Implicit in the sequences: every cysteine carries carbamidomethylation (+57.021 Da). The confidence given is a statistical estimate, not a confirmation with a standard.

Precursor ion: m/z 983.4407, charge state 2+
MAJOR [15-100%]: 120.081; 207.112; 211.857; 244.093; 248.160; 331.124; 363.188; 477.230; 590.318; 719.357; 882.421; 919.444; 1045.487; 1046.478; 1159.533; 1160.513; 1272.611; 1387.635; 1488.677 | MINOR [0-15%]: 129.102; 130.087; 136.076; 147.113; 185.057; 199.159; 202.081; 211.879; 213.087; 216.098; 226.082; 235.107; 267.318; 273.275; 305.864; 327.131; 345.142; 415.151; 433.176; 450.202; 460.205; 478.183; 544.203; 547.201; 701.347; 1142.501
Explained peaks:
ion	m/z
y1 +K	147.11
y2 +T	248.16
y3 +D	363.19
y4 +N	477.23
y5 +I	590.32
y6 +E	719.36
y7 +Y	882.42
y8 +Y	1045.49
y9 +N	1159.53
y10 +L	1272.61
y11 +D	1387.64
y12 +T	1488.68
b2 +FS	235.11
y1-H2O	129.10
y1-NH3	130.09
y4-NH3	460.21
y6-H2O	701.35
y9-NH3	1142.50
a2	207.11
SN internal	202.08
NE-CO internal	216.10
NE-H2O internal	226.08
NE internal	244.09
YY internal	327.13
SNE internal	331.12
NET internal	345.14
immonium F	120.08
immonium Y	136.08
Match: FSNETDLNYYEINDTK
ID confidence: confident
Molecular formula: C86H124N20O33 | Monoisotopic mass: 1964.8640 Da | Matched intensity: 72% | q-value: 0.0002 | Protein: Indolepyruvate oxidoreductase subunit IorA (iorA, Q181W5) | Measured neutral mass: 1964.867 Da | Stretches of unproven order: F1-S2, N3-E4

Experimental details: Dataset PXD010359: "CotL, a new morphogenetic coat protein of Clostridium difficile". Biological source: Clostridioides difficile 630. Recorded for this sample: strain: 630; material: spores; extract: total spore proteins, urea 8 M. Digested with trypsin. Setup: Q Exactive HF, HCD.